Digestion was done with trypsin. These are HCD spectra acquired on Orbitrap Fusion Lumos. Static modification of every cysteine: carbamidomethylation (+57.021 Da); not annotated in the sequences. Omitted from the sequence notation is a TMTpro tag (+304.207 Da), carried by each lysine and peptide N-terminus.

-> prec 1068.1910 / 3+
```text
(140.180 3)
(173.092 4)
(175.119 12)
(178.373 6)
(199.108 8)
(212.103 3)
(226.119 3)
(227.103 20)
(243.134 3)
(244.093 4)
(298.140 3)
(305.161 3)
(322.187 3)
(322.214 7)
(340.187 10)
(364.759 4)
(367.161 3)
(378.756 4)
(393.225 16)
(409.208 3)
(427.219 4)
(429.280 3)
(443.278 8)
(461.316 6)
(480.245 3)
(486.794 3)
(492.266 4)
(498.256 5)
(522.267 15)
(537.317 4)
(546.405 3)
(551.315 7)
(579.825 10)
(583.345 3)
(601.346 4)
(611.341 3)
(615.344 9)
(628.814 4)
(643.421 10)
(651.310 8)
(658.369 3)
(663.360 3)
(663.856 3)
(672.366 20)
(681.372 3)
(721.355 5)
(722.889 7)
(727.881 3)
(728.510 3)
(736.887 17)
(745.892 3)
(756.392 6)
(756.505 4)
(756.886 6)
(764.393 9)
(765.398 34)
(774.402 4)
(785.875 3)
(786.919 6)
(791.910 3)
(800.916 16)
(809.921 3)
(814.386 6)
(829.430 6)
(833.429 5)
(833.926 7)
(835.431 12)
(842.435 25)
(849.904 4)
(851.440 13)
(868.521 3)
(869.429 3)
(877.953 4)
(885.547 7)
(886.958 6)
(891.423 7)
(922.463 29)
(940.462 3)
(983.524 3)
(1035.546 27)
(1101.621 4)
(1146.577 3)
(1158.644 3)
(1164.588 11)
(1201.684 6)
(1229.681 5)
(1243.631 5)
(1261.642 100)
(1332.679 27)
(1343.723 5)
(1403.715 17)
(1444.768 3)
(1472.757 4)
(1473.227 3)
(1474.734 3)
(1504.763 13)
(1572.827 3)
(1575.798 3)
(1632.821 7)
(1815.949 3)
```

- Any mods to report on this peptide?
  Affirmative: phosphorylation on S3.

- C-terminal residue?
  Arginine, R.

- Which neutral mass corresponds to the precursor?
  3201.551 Da, the result of (m/z minus 1.00728) times 3.

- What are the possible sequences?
  RLS(+79.97)LESEGANEGATAAPELSALEEAFR
Est. probability: 99%

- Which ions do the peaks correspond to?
  - 173.092: internal AT
- 175.119: y(1)
- 199.108: internal PE-CO
- 227.103: internal PE
- 243.134: internal LE
- 244.093: internal NE
- 298.140: internal APE
- 305.161: y(2)-NH3
- 322.187: y(2)
- 322.214: b(3)-H3PO4²⁺
- 340.187: internal PEL
- 378.756: b(4)-H3PO4²⁺
- 393.225: y(3)
- 427.219: internal PELS
- 443.278: b(5)-H3PO4²⁺
- 461.316: b(1)
- 486.794: b(6)-H3PO4²⁺
- 492.266: b(5)²⁺
- 498.256: internal PELSA
- 522.267: y(4)
- 546.405: a(2)
- 551.315: b(7)-H3PO4²⁺
- 579.825: b(8)-H3PO4²⁺
- 611.341: internal PELSAL
- 615.344: b(9)-H3PO4²⁺
- 628.814: b(8)²⁺
- 643.421: b(3)-H3PO4
- 651.310: y(5)
- 672.366: b(10)-H3PO4²⁺
- 721.355: b(10)²⁺
- 736.887: b(11)-H3PO4²⁺
- 756.505: b(4)-H3PO4
- 764.393: y(6)
- 765.398: b(12)-H3PO4²⁺
- 785.875: b(11)²⁺
- 800.916: b(13)-H3PO4²⁺
- 814.386: b(12)²⁺
- 835.431: y(7)
- 849.904: b(13)²⁺
- 851.440: b(14)-H3PO4²⁺
- 885.547: b(5)-H3PO4
- 886.958: b(15)-H3PO4²⁺
- 891.423: b(14)-H2O²⁺
- 922.463: y(8)
- 983.524: b(5)
- 1035.546: y(9)
- 1101.621: b(7)-H3PO4
- 1146.577: y(10)-H2O
- 1158.644: b(8)-H3PO4
- 1164.588: y(10)
- 1229.681: b(9)-H3PO4
- 1243.631: y(11)-H2O
- 1261.642: y(11)
- 1332.679: y(12)
- 1343.723: b(10)-H3PO4
- 1403.715: y(13)
- 1472.757: b(11)-H3PO4
- 1504.763: y(14)
- 1575.798: y(15)
- 1632.821: y(16)

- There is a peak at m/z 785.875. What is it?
  The identity of the m/z 785.875 peak is b(11)²⁺: the first 11 residues (RLSLESEGANE), charge 2+.